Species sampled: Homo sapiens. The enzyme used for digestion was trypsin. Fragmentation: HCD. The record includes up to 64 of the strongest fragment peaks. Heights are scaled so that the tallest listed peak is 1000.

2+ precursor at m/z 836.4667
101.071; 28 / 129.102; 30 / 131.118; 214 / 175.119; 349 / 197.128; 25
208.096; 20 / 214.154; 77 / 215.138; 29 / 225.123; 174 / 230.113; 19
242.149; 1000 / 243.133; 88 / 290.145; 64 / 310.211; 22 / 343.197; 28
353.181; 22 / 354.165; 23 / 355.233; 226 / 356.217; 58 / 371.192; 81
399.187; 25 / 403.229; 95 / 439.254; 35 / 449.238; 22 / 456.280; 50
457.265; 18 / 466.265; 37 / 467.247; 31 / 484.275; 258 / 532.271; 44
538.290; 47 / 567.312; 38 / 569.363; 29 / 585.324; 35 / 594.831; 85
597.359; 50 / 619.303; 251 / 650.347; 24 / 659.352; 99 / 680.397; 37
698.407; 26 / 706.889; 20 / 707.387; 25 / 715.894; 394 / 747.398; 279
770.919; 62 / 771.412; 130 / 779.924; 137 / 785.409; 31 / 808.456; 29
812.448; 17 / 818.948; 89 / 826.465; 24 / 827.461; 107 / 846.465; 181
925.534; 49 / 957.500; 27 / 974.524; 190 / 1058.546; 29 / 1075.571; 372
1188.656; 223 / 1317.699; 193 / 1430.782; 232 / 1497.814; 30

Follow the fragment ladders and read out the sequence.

A neutral mass of 1670.919 Da follows from the precursor at m/z 836.4667 with charge 2+.

Stepping through the y ions from the C-terminus, beginning from water plus a proton (19.018):
y1 175.119: +156.101 = R
y2 290.145: +115.026 = D
y3 403.229: +113.084 = L/I
y4 532.271: +129.042 = E
y5 619.303: +87.032 = S
y6 747.398: +128.095 = K
y7 846.465: +99.067 = V
y8 974.524: +128.059 = Q
y9 1075.571: +101.047 = T
y10 1188.656: +113.085 = L/I
y11 1317.699: +129.043 = E
y12 1430.782: +113.083 = L/I
The whole peptide (MH+) lies 241.14 above the last y ion, matching a mass that would fit L/I + Q

We read the b series from the N-terminus, starting from a proton (1.007):
b2 242.149: +241.142 = a mass that would fit L/I + Q
b3 355.233: +113.084 = L/I
b4 484.275: +129.042 = E
b5 597.359: +113.084 = L/I
b6 698.407: +101.048 = T
b7 826.465: +128.058 = Q
b8 925.534: +99.069 = V
b ion 1497.814: +572.280 = a gap of unknown composition
The gap from the last b ion to the whole peptide (MH+, less water) is 156.10, which corresponds to R

Result: <gap 241.142>LELTQVKSELDR, incomplete where a mass is shown. Any L could be I.

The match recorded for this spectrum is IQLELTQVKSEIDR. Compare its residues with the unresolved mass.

241.142 Da is IQ, whose residues add up to 241.143.
Whole peptide: calculated 1670.920 Da, measured 1670.919.

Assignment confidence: firm
Annotation:
* 175.119 = y1
* 290.145 = y2
* 403.229 = y3
* 532.271 = y4
* 619.303 = y5
* 747.398 = y6
* 846.465 = y7
* 974.524 = y8
* 1075.571 = y9
* 538.290 = y9++
* 1188.656 = y10
* 594.831 = y10++
* 1317.699 = y11
* 659.352 = y11++
* 1430.782 = y12
* 715.894 = y12++
* 779.924 = y13++
* 242.149 = b2
* 355.233 = b3
* 484.275 = b4
* 597.359 = b5
* 698.407 = b6
* 826.465 = b7
* 925.534 = b8
* 1497.814 = b13
* 957.500 = y8-NH3
* 1058.546 = y9-NH3
* 650.347 = y11-H2O++
* 706.889 = y12-H2O++
* 707.387 = y12-NH3++
* 770.919 = y13-H2O++
* 771.412 = y13-NH3++
* 225.123 = b2-NH3
* 466.265 = b4-H2O
* 467.247 = b4-NH3
* 680.397 = b6-H2O
* 808.456 = b7-H2O
* 214.154 = a2
* 456.280 = a4
* 569.363 = a5
* 827.461 = parent-H2O++
* 197.128 = internal-LT-H2O
* 215.138 = internal-LT
* 230.113 = internal-TQ
* 243.133 = internal-LE
* 343.197 = internal-LTQ
* 353.181 = internal-QLE-H2O
* 356.217 = internal-LEL
* 371.192 = internal-QLE
* 457.265 = internal-LELT
* 101.071 = immonium Q